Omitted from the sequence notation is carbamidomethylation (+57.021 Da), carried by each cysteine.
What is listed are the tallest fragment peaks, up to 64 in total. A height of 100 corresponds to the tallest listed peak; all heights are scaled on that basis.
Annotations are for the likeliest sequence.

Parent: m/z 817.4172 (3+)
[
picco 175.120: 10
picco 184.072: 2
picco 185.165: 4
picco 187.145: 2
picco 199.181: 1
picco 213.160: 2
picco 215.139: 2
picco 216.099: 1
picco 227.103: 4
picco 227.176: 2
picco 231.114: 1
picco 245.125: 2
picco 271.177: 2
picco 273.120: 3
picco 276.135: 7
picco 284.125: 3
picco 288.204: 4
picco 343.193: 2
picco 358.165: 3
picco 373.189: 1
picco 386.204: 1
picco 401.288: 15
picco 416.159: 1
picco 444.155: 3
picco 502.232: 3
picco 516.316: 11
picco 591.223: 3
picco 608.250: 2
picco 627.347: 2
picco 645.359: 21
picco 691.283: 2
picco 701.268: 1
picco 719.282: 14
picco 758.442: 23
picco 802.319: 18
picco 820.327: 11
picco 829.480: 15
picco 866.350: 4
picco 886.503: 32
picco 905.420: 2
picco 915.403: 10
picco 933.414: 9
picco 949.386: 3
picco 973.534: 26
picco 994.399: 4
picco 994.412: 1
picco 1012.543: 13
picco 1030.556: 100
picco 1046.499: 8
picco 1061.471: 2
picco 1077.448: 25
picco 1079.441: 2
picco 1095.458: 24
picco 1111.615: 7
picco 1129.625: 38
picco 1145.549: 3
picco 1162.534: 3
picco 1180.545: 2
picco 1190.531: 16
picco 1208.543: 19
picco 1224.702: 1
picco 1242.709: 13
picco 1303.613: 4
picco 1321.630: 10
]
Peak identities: 175.120 (y1+); 288.204 (y2+); 401.288 (y3+); 516.316 (y4+); 645.359 (y5+); 758.442 (y6+); 829.480 (y7+); 886.503 (y8+); 973.534 (y9+); 1030.556 (y10+); 1129.625 (y11+); 1242.709 (y12+); 276.135 (b3+); 373.189 (b4+); 502.232 (b5+); 719.282 (b7+); 866.350 (b8+); 994.412 (b9+); 1095.458 (b10+); 1208.543 (b11+); 1321.630 (b12+); 271.177 (y2-NH3+); 627.347 (y5-H2O+); 1012.543 (y10-H2O+); 1111.615 (y11-H2O+); 1224.702 (y12-H2O+); 701.268 (b7-H2O+); 1077.448 (b10-H2O+); 1190.531 (b11-H2O+); 1303.613 (b12-H2O+); 1180.545 (a11+); 185.165 (int LV-CO); 187.145 (int TL-CO); 199.181 (int LL-CO); 213.160 (int LV); 215.139 (int TL); 216.099 (int SGA); 227.103 (int PE); 227.176 (int LL); 273.120 (int GSGA); 284.125 (int PEG); 358.165 (int IED); 444.155 (int PEGC); 591.223 (int PEGCF)
Assignment: AGFPEGCFQTLLVGSGAIEDILR
Confidence: confident
Runners-up: none
Mods: only the fixed ones; Molecular formula: C109H172N28O34S; Calculated monoisotopic mass: 2449.2311 Da; Mass error: -0.6 ppm; Matched intensity: 85%; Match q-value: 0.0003

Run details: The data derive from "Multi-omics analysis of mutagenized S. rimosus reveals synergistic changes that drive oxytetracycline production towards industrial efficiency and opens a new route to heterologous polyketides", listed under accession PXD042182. The sample analysed here came from Streptomyces rimosus subsp. rimosus. The sample: material: cells. The protein sample was treated with trypsin for digestion. Measurements were performed with Q Exactive HF as the instrument. Fragment m/z values are singly charged equivalents where a charge could be assigned, and as recorded otherwise.